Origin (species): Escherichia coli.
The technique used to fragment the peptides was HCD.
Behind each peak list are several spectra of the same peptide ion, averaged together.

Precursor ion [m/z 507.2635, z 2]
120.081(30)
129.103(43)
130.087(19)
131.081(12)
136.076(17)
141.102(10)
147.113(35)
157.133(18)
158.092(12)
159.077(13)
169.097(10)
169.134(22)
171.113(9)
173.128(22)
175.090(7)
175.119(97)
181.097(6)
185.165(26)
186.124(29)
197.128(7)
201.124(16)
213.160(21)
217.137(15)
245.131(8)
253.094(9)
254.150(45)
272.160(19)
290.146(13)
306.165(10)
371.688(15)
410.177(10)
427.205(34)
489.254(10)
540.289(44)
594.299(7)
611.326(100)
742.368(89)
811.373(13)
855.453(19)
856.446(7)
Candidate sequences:
- ASLMALHDR: near certain
PTMs: none
Molecular formula: C42H72N14O13S
Bonds covered: 7 of 8
Order taken from the database: A1-S2
Fragment matches:
131.081	a2
158.092	y1-NH3
159.077	b2
173.128	internal-SL-CO
175.119	y1
201.124	internal-SL
217.137	internal-LM-CO
245.131	internal-LM
253.094	internal-HD
254.150	b3-H2O
272.160	b3
290.146	y2
306.165	y5 2+
371.688	y6 2+
410.177	y3-NH3
427.205	y3
540.289	y4
594.299	y5-NH3
611.326	y5
742.368	y6
855.453	y7
856.446	y7 13C